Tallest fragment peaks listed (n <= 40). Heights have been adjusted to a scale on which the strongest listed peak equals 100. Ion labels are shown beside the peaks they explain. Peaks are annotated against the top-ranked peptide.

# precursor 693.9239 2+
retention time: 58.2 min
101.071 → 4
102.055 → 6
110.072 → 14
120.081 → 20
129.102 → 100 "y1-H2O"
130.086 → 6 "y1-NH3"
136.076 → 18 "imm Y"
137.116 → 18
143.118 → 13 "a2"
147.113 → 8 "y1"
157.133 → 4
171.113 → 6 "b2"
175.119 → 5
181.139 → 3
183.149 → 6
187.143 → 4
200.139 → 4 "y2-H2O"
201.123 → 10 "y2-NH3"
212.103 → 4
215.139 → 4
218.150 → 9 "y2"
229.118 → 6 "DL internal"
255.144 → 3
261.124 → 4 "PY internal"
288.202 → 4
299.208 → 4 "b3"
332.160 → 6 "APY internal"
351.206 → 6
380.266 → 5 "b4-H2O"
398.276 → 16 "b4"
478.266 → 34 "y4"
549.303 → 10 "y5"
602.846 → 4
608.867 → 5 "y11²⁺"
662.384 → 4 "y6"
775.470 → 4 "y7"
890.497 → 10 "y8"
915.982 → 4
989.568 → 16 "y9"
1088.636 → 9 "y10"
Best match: GIKVVDLLAPYAK
Confidence: very high
Competing matches: nothing close
Formula: C66H111N15O17; Share of listed intensity explained: 73%; Bond coverage: 10 of 12; Protein: ATP synthase F(1) complex subunit beta, mitochondrial (ATP5F1B, P06576); Residues: 186-198; Taxon: Homo sapiens; Precursor neutral mass: 1385.833 Da

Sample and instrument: Sampled organism(s): Homo sapiens. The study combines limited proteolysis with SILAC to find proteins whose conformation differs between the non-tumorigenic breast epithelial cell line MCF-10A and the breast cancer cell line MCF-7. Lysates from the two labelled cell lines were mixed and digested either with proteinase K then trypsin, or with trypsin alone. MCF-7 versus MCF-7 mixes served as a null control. Recorded for this sample: strain: MCF-7; material: cell lysate; method: SILAC, Q Exactive; silac pair: MCF-7 vs MCF-7 control. Precursors were fragmented using HCD.